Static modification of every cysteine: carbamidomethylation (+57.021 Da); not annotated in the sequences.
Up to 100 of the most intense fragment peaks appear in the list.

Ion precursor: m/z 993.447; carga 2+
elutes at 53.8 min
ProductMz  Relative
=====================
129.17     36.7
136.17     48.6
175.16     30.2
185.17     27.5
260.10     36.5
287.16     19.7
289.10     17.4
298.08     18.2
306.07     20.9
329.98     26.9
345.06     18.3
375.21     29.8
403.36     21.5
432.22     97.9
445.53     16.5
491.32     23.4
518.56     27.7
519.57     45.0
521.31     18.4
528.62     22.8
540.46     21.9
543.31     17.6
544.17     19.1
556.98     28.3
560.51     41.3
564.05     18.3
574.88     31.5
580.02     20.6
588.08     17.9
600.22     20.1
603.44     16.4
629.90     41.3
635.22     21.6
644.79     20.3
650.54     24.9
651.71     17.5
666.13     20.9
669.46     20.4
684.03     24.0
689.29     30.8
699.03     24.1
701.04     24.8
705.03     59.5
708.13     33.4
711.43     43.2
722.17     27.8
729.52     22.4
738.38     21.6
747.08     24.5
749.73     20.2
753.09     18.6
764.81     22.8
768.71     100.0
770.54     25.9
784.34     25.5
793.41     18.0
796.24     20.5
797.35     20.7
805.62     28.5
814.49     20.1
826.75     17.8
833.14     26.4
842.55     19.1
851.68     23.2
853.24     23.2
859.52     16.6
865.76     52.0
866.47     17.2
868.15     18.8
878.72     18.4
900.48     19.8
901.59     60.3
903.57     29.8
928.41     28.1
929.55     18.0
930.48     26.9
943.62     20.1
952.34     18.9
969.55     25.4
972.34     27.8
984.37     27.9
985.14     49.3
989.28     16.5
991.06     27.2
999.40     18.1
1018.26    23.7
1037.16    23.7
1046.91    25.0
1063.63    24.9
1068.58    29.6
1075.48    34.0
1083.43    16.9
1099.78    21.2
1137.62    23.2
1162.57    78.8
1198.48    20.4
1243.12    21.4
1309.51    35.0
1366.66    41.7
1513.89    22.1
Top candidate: ALAGCFGFSGDDVEKPCR (confident, 99%)
Mods: only the fixed ones; Monoisotopic mass: 1984.8771 Da; Matched intensity: 24%; Backbone bonds with an ion: 12 of 17; Neutral mass: 1984.879 Da
Peaks accounted for: y1 175.16, y3 432.22, y4 560.51, y5 689.29, y7 903.57, y9 1075.48, y10 1162.57, y11 1309.51, y12 1366.66, y12++ 684.03, y15++ 865.76, y16++ 901.59, b2 185.17, b11 1083.43, b12 1198.48, y4-NH3 543.31, precursor-H2O++ 984.37

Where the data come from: The sample comes from Methylorubrum extorquens PA1. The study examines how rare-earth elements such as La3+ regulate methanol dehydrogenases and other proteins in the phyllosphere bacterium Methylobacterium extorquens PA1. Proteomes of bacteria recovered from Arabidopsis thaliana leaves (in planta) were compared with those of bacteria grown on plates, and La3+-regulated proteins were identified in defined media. Digestion: trypsin. Measured on Orbitrap Fusion (HCD). Fragment m/z values are accurate only to about 0.5.